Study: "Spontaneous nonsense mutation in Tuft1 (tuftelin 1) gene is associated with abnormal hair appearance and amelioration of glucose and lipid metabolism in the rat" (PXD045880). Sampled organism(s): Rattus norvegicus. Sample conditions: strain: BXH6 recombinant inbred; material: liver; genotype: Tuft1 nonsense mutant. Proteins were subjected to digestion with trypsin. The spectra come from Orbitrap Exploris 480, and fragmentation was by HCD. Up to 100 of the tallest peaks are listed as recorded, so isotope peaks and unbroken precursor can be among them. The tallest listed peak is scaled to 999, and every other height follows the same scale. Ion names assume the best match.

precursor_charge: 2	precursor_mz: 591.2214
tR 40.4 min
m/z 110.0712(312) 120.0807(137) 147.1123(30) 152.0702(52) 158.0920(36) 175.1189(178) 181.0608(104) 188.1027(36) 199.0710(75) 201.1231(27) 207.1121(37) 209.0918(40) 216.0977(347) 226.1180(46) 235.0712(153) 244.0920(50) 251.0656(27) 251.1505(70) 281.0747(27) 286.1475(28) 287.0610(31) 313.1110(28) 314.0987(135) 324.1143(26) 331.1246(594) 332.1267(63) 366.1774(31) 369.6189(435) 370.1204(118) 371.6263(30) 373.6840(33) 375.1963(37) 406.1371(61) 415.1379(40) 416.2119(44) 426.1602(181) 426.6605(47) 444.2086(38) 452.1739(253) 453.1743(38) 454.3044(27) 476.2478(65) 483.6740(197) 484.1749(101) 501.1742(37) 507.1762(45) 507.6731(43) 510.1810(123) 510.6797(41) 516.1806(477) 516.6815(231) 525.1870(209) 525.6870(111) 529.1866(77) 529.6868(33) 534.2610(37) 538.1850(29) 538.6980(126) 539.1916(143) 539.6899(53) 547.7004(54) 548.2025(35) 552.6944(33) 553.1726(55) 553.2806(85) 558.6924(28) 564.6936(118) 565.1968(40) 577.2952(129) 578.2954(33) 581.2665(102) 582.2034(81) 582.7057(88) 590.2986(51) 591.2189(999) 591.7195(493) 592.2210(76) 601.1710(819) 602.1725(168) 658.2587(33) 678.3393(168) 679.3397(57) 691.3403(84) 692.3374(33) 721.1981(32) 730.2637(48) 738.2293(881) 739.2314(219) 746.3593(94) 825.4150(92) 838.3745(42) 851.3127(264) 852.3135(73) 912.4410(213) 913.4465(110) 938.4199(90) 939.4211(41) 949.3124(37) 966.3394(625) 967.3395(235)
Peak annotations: 110.07 -> imm H, 158.09 -> y(1)-NH3, 175.12 -> y(1), 188.10 -> a(2), 199.07 -> b(2)-NH3, 216.10 -> b(2), 244.09 -> int. QD, 251.15 -> int. LH, 287.06 -> int. HC(+45.99), 313.11 -> b(3)-H2O, 314.10 -> b(3)-NH3, 324.11 -> y(2), 331.12 -> b(3), 332.13 -> b(3) isotope, 366.18 -> int. DLH, 369.62 -> y(6)^2+, 370.12 -> y(6)^2+ isotope, 416.21 -> a(4), 426.16 -> y(7)^2+, 426.66 -> y(7)^2+ isotope, 444.21 -> b(4), 452.17 -> y(4), 453.17 -> y(4) isotope, 483.67 -> y(8)^2+, 484.17 -> y(8)^2+ isotope, 538.70 -> y(9)-H2O^2+, 539.19 -> y(9)-NH3^2+, 539.69 -> y(9)-NH3^2+ isotope, 547.70 -> y(9)^2+, 548.20 -> y(9)^2+ isotope, 581.27 -> b(5), 582.71 -> prec-NH3^2+, 591.22 -> prec^2+, 591.72 -> prec^2+ isotope, 592.22 -> prec^2+ 2nd isotope, 601.17 -> y(5), 602.17 -> y(5) isotope, 721.20 -> y(6)-NH3, 730.26 -> b(6), 738.23 -> y(6), 739.23 -> y(6) isotope, 851.31 -> y(7), 852.31 -> y(7) isotope, 949.31 -> y(8)-NH3, 966.34 -> y(8), 967.34 -> y(8) isotope
Peptide call: SQDLHC(+45.99)GAC(+45.99)R [99%]
Molecular formula: C43H72N16O15S4
Share of listed intensity explained: 68%
Cleavages seen: 8 of 9
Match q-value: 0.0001
Protein match: Canopy FGF signaling regulator 2 (Cnpy2, F7F9V5)
Species: Rattus norvegicus